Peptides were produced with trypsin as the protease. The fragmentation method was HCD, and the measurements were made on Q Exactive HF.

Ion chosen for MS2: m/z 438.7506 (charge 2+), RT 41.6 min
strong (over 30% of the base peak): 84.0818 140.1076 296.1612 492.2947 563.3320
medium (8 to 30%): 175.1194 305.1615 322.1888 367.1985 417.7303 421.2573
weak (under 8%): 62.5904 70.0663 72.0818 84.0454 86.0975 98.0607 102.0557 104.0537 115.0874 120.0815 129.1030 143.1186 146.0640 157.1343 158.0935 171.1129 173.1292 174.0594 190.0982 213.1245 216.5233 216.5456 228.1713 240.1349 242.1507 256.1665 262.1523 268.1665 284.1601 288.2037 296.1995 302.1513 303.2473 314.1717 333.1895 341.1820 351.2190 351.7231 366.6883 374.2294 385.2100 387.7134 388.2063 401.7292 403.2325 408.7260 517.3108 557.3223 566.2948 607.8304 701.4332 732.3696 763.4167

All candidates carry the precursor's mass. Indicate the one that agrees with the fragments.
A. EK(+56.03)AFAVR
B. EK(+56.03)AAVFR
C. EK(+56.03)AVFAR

Option B. Totals of matched b and y ions: 6 for A, 8 for B and 6 for C.

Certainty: fairly high
Peak labels: [(563.3320, "y_5"), (492.2947, "y_4"), (296.1612, "b_2-H2O"), (367.1985, "b_3-H2O"), (175.1194, "y_1"), (322.1888, "y_2"), (421.2573, "y_3"), (305.1615, "y_2-NH3"), (72.0818, "imm(V)"), (102.0557, "a_1"), (314.1717, "b_2"), (374.2294, "y_6++"), (158.0935, "y_1-NH3"), (120.0815, "imm(F)"), (242.1507, "int AAV"), (84.0454, "imm(E-H2O)"), (143.1186, "int AV-CO"), (228.1713, "int K(+56.03)A-CO"), (385.2100, "b_3"), (256.1665, "int K(+56.03)A"), (171.1129, "int AV")]